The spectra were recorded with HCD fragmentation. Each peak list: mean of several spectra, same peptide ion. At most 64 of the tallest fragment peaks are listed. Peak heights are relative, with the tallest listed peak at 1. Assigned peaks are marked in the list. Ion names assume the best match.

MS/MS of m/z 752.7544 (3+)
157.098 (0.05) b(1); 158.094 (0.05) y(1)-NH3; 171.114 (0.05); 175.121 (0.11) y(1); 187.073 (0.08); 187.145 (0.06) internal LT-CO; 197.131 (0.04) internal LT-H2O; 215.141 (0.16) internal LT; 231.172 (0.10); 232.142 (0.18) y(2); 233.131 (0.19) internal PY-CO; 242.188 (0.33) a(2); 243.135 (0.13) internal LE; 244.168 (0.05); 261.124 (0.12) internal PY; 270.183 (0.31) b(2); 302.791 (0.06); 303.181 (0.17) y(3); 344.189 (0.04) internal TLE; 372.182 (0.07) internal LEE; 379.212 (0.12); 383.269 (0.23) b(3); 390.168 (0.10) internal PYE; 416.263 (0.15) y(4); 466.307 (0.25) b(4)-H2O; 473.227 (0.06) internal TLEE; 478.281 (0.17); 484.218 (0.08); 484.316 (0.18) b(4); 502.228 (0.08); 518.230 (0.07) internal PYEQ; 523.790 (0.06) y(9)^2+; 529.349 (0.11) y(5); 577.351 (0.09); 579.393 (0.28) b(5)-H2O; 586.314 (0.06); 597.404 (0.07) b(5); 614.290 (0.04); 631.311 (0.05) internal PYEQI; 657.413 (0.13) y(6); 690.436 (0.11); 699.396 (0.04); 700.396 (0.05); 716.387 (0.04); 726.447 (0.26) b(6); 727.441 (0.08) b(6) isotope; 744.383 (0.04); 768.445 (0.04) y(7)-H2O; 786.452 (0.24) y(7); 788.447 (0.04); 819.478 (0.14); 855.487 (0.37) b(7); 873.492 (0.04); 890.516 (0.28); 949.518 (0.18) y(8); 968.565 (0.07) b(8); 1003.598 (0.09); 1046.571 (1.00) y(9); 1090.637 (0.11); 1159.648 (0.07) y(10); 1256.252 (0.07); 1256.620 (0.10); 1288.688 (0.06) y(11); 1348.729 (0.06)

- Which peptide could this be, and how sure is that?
  [+57.0215]-VLLTLEELELPYEQILAGR - 0.99

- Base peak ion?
  At m/z 1046.571: y(9), corresponding to the last 9 residues (PYEQILAGR), charge 1+.